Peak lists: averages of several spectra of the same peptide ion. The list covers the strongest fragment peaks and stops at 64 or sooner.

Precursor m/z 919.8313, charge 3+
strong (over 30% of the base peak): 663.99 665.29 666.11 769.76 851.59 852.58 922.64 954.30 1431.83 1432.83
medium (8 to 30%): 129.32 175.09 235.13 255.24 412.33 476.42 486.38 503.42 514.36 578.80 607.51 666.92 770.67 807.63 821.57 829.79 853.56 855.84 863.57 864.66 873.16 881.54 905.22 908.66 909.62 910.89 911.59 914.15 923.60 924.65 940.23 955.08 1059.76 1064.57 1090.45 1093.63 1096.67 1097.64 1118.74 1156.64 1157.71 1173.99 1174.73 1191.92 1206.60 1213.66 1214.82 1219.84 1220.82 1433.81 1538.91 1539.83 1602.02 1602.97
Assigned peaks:
851.59: y8
852.58: y8 iso1
663.99: y13²⁺
769.76: y15²⁺
1431.83: b14
1432.83: b14 iso1
922.64: y9
954.30: b19²⁺
1219.84: b12
607.51: y12²⁺
908.66: b9
1156.64: y11
1059.76: y10
412.33: b4
923.60: y9 iso1
1173.99: y23²⁺
914.15: p-H2O³⁺
1213.66: y12
1602.02: b16
1220.82: b12 iso1
1118.74: b11
503.42: b10²⁺
1214.82: y12 iso1
1157.71: y11 iso1
807.63: b8
1538.91: y15
175.09: y1
255.24: y2-NH3 or b5²⁺
1539.83: y15 iso1
1602.97: b16 iso1
829.79: b25³⁺
First choice: AAIRPPSNTPLTPDIGPHAPGSQPLPR
Confidence in the match: 99%
Modified residues: none
Theoretical neutral mass: 2756.4722 Da
Explained intensity: 56%

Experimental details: The sample was taken from Zea mays. For these spectra the fragmentation method was HCD. Expect fragment mass errors of up to 0.5 m/z.